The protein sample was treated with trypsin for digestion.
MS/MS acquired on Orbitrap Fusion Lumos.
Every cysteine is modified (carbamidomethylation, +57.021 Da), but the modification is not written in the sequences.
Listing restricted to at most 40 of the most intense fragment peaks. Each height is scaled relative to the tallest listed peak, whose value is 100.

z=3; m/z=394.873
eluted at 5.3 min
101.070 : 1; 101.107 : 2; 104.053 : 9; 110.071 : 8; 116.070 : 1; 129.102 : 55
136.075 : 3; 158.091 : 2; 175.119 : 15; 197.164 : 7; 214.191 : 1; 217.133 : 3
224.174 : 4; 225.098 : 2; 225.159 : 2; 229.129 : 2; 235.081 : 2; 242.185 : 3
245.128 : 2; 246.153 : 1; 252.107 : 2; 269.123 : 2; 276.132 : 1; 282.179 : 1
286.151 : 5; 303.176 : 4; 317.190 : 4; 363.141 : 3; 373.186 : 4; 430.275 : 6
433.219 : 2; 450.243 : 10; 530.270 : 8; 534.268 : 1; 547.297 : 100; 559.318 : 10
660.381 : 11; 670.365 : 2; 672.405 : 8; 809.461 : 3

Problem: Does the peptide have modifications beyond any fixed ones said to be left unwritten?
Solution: None.

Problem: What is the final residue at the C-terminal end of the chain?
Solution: Arginine, written R.

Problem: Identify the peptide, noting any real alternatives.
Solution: MQNHLELAAR - very high, 99%

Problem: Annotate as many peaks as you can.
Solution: {"y1": 175.119, "y2": 246.153, "y3": 317.190, "y4": 430.275, "y5": 559.318, "y6": 672.405, "y7": 809.461, "y1-NH3": 158.091, "y2-NH3": 229.129, "imm. Q": 101.070, "imm. M": 104.053, "imm. H": 110.071}

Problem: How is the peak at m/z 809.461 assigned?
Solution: mz=809.461; ion=y7; description=the last 7 residues (HLELAAR), charge 1+

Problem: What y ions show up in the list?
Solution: y1, y2, y3, y4, y5, y6 and y7.

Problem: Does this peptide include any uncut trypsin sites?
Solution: No.